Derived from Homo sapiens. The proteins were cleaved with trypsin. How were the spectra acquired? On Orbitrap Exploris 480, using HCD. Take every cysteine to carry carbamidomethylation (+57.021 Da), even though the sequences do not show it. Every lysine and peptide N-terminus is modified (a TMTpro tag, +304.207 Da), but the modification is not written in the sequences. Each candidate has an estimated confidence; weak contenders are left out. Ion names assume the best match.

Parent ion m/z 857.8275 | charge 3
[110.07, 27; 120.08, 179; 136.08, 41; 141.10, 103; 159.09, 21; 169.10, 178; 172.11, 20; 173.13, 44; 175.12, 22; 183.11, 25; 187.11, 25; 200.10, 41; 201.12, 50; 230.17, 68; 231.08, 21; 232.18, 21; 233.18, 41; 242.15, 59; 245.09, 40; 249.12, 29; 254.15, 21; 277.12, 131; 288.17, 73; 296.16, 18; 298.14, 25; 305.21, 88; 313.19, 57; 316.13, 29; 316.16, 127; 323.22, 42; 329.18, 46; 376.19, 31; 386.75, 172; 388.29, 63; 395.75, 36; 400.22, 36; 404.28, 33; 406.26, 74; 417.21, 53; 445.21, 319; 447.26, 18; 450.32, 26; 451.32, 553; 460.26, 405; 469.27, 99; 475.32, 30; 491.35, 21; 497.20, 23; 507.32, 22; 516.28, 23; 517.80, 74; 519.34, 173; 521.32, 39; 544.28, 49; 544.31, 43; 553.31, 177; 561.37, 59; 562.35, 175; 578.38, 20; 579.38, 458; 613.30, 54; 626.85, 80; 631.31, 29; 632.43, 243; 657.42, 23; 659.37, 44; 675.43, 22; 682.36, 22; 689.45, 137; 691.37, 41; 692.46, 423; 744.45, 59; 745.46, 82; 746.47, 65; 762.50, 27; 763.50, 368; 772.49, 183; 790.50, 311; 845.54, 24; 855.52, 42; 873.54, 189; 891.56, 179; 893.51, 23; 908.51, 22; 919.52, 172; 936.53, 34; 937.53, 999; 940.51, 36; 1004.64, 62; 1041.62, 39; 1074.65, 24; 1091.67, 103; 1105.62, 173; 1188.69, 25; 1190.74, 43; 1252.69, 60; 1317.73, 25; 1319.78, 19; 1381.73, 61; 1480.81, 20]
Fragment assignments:
mz,ion
120.08,immonium F
141.10,internal PA-CO
169.10,internal PA
172.11,internal QA-CO
173.13,internal SL-CO
183.11,internal SL-H2O
187.11,internal VS
200.10,internal QA
201.12,internal SL
242.15,internal LQ
245.09,internal M[+15.9949]P
249.12,internal FE-CO
277.12,internal FE
305.21,cleaved tag
313.19,internal LQA
316.13,internal M[+15.9949]PA
316.16,internal PAF
329.18,internal SLQ
376.19,internal FEV
400.22,internal SLQA
406.26,b1
445.21,internal PAFE
451.32,y1
491.35,a2
519.34,b2
544.28,internal PAFEV
561.37,y2-H2O
562.35,y2-NH3
579.38,y2
631.31,internal PAFEVS
632.43,b3
675.43,y3-NH3
689.45,b4
692.46,y3
746.47,y4-NH3
762.50,a5
763.50,y4
772.49,b5-H2O
790.50,b5
873.54,b6-CH4SO
891.56,y5
919.52,b6-H2O
937.53,b6
1004.64,y6
1041.62,b8-CH4SO
1074.65,y7-NH3
1091.67,y7
1105.62,b8
1188.69,b9-CH4SO
1190.74,y8
1252.69,b9
1317.73,b10-CH4SO
1319.78,y9
1381.73,b10
1480.81,b11
Sequence: TILGTM[+15.9949]PAFEVSLQALQK (firm, 99%)
Modified residues: oxidation on M6
Calculated monoisotopic mass: 2570.4639 Da
Bonds covered: 16 of 17
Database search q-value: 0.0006
Protein's organism: Homo sapiens
Neutral mass: 2570.461 Da